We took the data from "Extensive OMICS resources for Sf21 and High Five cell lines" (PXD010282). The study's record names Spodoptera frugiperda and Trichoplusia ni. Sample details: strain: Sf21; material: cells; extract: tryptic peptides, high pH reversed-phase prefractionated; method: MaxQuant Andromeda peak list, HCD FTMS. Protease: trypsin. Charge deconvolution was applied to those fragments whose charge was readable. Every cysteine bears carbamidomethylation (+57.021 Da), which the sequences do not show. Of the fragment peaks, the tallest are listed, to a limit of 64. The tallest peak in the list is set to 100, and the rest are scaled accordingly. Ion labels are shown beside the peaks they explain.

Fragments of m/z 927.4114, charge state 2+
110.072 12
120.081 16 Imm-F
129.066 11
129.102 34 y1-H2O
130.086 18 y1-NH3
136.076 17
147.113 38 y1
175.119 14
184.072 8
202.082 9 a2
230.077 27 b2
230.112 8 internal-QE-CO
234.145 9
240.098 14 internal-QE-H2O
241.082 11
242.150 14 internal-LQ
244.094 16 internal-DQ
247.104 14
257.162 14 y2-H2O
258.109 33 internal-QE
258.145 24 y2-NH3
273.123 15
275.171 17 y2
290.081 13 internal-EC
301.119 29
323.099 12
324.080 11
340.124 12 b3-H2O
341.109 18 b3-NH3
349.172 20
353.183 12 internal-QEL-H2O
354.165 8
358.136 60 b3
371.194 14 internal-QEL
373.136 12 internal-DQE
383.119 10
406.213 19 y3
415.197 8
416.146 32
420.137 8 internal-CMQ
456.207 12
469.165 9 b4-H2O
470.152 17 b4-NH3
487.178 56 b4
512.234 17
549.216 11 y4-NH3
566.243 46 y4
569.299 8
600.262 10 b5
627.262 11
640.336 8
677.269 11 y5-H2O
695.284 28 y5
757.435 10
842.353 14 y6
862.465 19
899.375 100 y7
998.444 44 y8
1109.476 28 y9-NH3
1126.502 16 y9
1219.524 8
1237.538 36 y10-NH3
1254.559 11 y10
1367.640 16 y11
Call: NDQELQQVGFECMQK (0.99)
Chemical formula: C76H120N22O28S2 | Mass error: -0.1 ppm | Explained intensity: 73% | Bonds covered: 13 of 14 | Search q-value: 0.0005 | Residues the ladder does not order: N1-D2